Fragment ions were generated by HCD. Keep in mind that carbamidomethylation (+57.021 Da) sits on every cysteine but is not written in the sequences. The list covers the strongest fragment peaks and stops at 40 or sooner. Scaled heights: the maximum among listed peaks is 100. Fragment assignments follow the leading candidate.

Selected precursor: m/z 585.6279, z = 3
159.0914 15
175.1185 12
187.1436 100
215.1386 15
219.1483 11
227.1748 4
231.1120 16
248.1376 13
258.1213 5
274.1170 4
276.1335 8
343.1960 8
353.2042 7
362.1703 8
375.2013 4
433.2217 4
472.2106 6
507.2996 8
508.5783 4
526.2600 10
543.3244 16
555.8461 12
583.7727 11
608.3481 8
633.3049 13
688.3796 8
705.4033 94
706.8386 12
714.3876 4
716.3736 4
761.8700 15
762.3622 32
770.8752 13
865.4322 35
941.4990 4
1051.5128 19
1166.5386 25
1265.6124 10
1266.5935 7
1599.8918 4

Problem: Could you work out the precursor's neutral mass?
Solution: Subtract 1.00728 from the m/z and multiply the result by 3: 1753.862 Da.

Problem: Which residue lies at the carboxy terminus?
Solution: That is glycine (G).

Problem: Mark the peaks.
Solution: 507.2996 [y5], 608.3481 [y6 +T], 705.4033 [y7 +P], 353.2042 [y7++], 865.4322 [y8 +C], 433.2217 [y8++], 1051.5128 [y9 +W], 526.2600 [y9++], 1166.5386 [y10 +D], 583.7727 [y10++], 1265.6124 [y11 +V], 633.3049 [y11++], 706.8386 [y12++ +F], 770.8752 [y13++ +Q], 215.1386 [b2 +TI], 343.1960 [b3 +Q], 688.3796 [y7-NH3], 761.8700 [y13-H2O++], 762.3622 [y13-NH3++], 187.1436 [a2], 159.0914 [Imm-W]

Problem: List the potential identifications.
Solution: TIQFVDWCPTGFKVG
Estimated confidence: probable

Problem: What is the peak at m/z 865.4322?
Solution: The ion y8 gives the peak at m/z 865.4322; it corresponds to the last 8 residues (CPTGFKVG), charge 1+.

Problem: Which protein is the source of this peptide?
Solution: Tubulin alpha-1A chain (TUBA1A, Q71U36), residues 340 to 354 (other genes whose proteins hold it: 5).